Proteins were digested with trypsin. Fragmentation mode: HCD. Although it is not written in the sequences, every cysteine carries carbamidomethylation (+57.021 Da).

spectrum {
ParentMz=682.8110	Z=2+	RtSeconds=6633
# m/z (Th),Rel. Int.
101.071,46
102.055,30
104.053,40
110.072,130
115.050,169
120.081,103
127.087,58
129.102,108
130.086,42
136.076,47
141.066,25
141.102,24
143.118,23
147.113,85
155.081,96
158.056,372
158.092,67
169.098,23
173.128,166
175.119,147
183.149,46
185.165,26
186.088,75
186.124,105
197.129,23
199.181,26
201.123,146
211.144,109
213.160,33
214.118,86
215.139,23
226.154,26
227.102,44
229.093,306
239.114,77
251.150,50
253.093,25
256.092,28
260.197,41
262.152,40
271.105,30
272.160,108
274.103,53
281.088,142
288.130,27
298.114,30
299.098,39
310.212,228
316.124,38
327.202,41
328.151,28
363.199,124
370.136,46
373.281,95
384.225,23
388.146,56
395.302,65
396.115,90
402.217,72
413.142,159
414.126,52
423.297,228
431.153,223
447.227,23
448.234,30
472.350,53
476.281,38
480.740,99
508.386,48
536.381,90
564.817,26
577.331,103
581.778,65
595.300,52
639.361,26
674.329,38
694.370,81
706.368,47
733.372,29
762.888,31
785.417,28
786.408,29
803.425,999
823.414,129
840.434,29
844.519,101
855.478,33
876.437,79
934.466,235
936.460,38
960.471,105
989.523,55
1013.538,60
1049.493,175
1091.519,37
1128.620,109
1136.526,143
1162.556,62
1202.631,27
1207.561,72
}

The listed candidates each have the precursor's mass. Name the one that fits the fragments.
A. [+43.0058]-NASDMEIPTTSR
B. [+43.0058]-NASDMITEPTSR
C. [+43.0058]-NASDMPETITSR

The peptide is [+43.0058]-NASDMPETITSR (C). The counts of b and y ions that match are 13 for A, 13 for B and 16 for C.

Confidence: high
Fragment matches:
| m/z | ion |
|---|---|
| 102.055 | imm(E) |
| 104.053 | imm(M) |
| 158.056 | b1 |
| 158.092 | y1-NH3 |
| 175.119 | y1 |
| 197.129 | int. TI-H2O |
| 215.139 | int. TI |
| 227.102 | int. PE |
| 229.093 | b2 |
| 256.092 | int. ASD-H2O |
| 262.152 | y2 |
| 274.103 | int. ASD |
| 288.130 | a3 |
| 298.114 | b3-H2O |
| 299.098 | b3-NH3 |
| 316.124 | b3 |
| 328.151 | int. PET |
| 363.199 | y3 |
| 402.217 | y7^2 |
| 413.142 | b4-H2O |
| 414.126 | b4-NH3 |
| 431.153 | b4 |
| 476.281 | y4 |
| 577.331 | y5 |
| 706.368 | y6 |
| 785.417 | y7-H2O |
| 803.425 | y7 |
| 934.466 | y8 |
| 1049.493 | y9 |
| 1136.526 | y10 |
| 1207.561 | y11 |